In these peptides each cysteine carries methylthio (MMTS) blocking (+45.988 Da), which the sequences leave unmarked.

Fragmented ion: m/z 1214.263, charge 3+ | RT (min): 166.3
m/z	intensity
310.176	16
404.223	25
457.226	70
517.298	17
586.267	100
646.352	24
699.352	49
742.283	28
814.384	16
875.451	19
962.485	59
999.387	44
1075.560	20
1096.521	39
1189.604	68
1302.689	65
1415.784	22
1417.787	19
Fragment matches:
| m/z | ion |
|---|---|
| 310.176 | b3-H2O |
| 404.223 | y3 |
| 457.226 | b4 |
| 517.298 | y4 |
| 586.267 | b5 |
| 646.352 | y5 |
| 699.352 | b6 |
| 814.384 | b7 |
| 875.451 | y7 |
| 962.485 | y8 |
| 1075.560 | y9 |
| 1096.521 | b10-H2O |
| 1189.604 | y10 |
| 1302.689 | y11 |
| 1415.784 | y12 |
Proposed peptides:
  [Acetyl]-ATLEELDAQTLPGDDELDQEILNLSTQELQTR, probability 90%
Formula: C153H250N40O62
Calculated mass: 3639.7639 Da
Backbone bonds with an ion: 13 of 31
Protein match: 26S proteasome regulatory subunit 6A (RPT5, P33297)
Residues whose order the peaks leave open: A1-E4, A8-E20, T26-Q27, Q30-R32

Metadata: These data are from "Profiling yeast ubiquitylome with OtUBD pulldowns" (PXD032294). Source species: Saccharomyces cerevisiae. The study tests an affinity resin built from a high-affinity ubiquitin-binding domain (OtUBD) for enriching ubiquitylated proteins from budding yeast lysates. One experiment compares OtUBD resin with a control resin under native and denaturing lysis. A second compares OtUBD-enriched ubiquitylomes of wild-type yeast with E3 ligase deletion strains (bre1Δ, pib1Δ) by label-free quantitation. Conditions of this sample: material: whole cell lysate, affinity pulldown eluate; medium: YPD; time: mid-exponential phase. Cleaved with trypsin. Instrument | Q Exactive.